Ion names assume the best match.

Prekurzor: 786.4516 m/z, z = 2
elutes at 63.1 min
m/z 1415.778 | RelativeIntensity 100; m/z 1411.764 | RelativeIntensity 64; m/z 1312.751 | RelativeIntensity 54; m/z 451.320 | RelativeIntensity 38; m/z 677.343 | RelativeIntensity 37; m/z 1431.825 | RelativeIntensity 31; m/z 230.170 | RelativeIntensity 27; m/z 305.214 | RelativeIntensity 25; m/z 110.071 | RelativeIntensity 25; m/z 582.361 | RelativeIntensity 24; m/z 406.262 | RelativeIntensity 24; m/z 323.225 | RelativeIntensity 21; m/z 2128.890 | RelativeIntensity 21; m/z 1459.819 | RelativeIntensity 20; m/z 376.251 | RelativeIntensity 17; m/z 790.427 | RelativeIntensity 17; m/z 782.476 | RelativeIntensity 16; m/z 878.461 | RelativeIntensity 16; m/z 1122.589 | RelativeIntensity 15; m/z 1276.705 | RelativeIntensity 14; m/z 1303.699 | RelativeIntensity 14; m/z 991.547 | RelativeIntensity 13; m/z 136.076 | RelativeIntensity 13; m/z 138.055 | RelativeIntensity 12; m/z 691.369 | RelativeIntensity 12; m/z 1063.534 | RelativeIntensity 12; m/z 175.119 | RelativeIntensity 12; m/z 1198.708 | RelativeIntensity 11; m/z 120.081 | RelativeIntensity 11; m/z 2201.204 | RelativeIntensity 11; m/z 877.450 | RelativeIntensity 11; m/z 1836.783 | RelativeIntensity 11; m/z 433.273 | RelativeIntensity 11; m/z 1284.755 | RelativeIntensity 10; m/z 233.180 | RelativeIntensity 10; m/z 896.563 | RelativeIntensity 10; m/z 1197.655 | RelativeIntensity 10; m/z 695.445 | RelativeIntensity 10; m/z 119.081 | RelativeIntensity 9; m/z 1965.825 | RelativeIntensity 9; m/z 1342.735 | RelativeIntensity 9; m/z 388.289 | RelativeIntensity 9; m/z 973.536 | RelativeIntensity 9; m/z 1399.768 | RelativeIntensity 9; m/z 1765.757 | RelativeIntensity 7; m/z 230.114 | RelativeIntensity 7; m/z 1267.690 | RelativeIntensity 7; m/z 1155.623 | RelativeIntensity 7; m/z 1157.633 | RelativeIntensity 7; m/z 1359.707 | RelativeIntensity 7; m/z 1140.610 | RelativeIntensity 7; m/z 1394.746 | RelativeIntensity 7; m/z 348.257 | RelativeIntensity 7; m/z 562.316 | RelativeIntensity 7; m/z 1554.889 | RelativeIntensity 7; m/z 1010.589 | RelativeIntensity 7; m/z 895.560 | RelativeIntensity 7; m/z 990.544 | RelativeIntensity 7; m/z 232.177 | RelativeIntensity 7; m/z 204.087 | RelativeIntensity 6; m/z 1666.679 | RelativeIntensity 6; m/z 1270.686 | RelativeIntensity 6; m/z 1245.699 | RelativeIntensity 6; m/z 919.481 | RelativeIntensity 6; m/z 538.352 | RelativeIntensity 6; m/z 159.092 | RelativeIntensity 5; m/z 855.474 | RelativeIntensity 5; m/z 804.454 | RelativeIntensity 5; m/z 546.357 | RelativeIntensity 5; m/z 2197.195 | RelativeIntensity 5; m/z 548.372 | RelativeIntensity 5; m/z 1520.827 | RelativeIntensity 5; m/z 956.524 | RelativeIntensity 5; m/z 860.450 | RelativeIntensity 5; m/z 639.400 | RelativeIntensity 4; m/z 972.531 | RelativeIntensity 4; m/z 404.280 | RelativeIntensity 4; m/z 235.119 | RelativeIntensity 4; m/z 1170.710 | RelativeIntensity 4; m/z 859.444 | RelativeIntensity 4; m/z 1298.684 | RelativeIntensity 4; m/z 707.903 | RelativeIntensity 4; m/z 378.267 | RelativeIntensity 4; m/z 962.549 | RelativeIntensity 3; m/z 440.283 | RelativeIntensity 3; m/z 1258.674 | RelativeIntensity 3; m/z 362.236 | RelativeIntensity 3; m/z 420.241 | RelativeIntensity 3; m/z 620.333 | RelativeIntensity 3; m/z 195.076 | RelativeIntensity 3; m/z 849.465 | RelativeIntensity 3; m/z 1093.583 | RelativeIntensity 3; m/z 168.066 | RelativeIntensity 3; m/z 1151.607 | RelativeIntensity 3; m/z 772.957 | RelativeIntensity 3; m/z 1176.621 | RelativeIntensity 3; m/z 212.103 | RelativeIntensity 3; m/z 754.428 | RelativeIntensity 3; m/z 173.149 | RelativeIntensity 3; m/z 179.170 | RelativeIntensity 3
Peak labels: {"y1 +K[TMTpro]": 451.32, "y2 +M": 582.36, "y3 +I": 695.45, "y4 +S": 782.48, "y5 +L": 895.56, "y6 +D": 1010.59, "b1 +[TMTpro]-A": 376.25, "b2 +G": 433.27, "b3 +E": 562.32, "b4 +D": 677.34, "b5 +L": 790.43, "b7 +SI": 990.54, "b6-H2O": 859.44, "b7-H2O": 972.53, "a1": 348.26, "a7": 962.55, "whole tag": 305.21}
Candidate: [TMTpro]-AGEDLSIMK[TMTpro] (confidence 0.99)
Modifications: a TMTpro tag on the N-terminus and a TMTpro tag on K9; Monoisotopic mass: 1570.8886 Da; Intensity explained: 21%; Bonds covered: 8 of 8; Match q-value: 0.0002; Taxon: Rattus norvegicus; Residues the ladder does not order: none

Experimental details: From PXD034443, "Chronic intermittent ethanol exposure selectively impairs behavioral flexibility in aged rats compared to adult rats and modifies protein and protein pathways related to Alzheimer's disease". The sample derives from Rattus norvegicus. Sample conditions: material: hippocampus; time: young adult (8 weeks old at start); tmt mix: ethanol gavage and water gavage rats; fraction: 24. The proteins underwent trypsin digestion. The peptides were measured on Q Exactive HF.